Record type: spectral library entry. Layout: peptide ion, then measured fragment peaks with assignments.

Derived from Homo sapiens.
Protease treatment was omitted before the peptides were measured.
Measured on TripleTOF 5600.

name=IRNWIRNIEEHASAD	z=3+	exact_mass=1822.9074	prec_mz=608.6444
ProductMz	Abundance %	annotation
110.072	12	imm H
110.089	2
129.100	3
129.109	2
136.076	1
136.083	2
205.076	4
205.087	3	y(2)
212.103	3
238.130	2
239.153	2
239.175	1
254.171	2
261.155	2
274.103	2	y(3)-H2O
292.122	1	y(3)
302.087	1
470.258	1
478.599	5
478.610	4
479.254	1
487.930	11
505.329	1
505.353	1
531.296	4
533.222	2
558.316	3
561.257	1
597.267	1
601.251	2
603.232	1
648.859	4
662.857	13	b(10) 2+
673.326	2
717.393	5
731.382	8	b(11) 2+
731.908	2
775.319	2
793.405	2
810.446	3	b(13) 2+
822.465	2	b(6)-NH3
838.381	2
883.418	3
885.359	2
935.522	2	b(7)-H2O
936.525	2	b(7)-NH3
936.571	2
953.564	2	b(7)
1003.538	2
1027.512	2
1049.593	2	b(8)-NH3
1055.539	2
1167.660	5
1195.681	12	b(9)
1296.738	13	a(10)
1296.768	3
1296.808	3
1307.675	2	b(10)-NH3
1307.714	2
1320.515	2
1324.700	8
1324.715	29	b(10)
1324.741	5
1327.516	2
1334.274	2
1399.716	3
1399.872	2
1417.776	2
1433.814	3
1461.797	21	b(11)
1461.846	2
1501.859	1
1504.694	2
1504.853	2
1531.810	1
1532.813	7	b(12)
1532.836	8
1532.859	2
1541.801	2
1545.906	2
1558.664	2
1601.858	14	b(13)-H2O
1619.818	6
1619.861	8	b(13)
1643.782	2
1653.742	2
1672.890	8	b(14)-H2O
1690.897	6	b(14)
1805.899	4
1805.952	6
1822.289	2
1822.930	5
1823.933	100	prec
1932.886	2
2024.345	2
2150.714	2
2218.141	2
2940.447	1
4084.494	2
4313.442	2
$$$$
Conf.: very strong, 99%

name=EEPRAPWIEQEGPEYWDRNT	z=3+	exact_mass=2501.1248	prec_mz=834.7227
ProductMz	Abundance %	annotation
136.075	7	imm Y
159.095	2
167.082	3
195.078	3
199.106	2	internal EP-CO
203.105	2
213.091	2
227.101	9	internal EP
231.103	2	a(2)
240.101	5
254.161	6	internal PR
257.119	2
257.138	2
259.093	4	b(2)
259.128	2
284.129	12	internal EGP
289.163	2
308.168	2
315.131	3	internal QEG
319.115	2
350.156	2	internal YW
352.121	2
367.177	2
379.251	2
390.160	2
390.210	18	y(3)
468.261	2	internal APWI
473.249	2
479.180	3
481.162	2
494.233	2	b(4)-H2O
505.236	17	y(4)
512.245	10	b(4)
515.191	2
565.276	5	b(5)-H2O
580.339	12
583.269	4	b(5)
583.302	5
608.333	8	internal PRAPW
618.824	2	b(10) 2+
646.278	2
691.313	41	y(5)
691.363	2
693.401	4
693.434	2
697.300	2
721.420	11	internal PRAPWI
735.338	2
737.398	3
753.333	2	y(12)-H2O 2+
762.325	2	y(12) 2+
766.425	3
838.428	24	a(7)
847.390	3
848.402	16	b(7)-H2O
850.454	18
850.514	3
854.382	51	y(6)
864.367	3
866.411	29	b(7)
904.435	2
915.440	2
933.487	6
950.524	3
951.513	27	a(8)
961.404	2
961.489	17	b(8)-H2O
965.415	5	y(7)-H2O
978.469	4
978.535	6
979.513	32	b(8)
983.429	14	y(7)
1019.454	3
1036.440	3
1079.539	8
1080.480	76	y(8)
1090.545	4	b(9)-H2O
1107.526	7
1108.556	38	b(9)
1122.543	11	y(18) 2+
1137.505	100	y(9)
1164.582	8
1186.538	2
1192.540	2
1208.609	6	a(10)
1218.618	5	b(10)-H2O
1236.617	15	b(10)
1248.541	14	y(10)-H2O
1258.524	2
1266.542	38	y(10)
1337.659	10	a(11)
1358.555	2
1365.650	29	b(11)
1377.575	8	y(11)-NH3
1394.603	17	y(11)
1394.718	3
1404.640	3	b(12)-H2O
1422.687	33	b(12)
1488.592	5
2515.067	2
$$$$
Conf.: very strong, 99%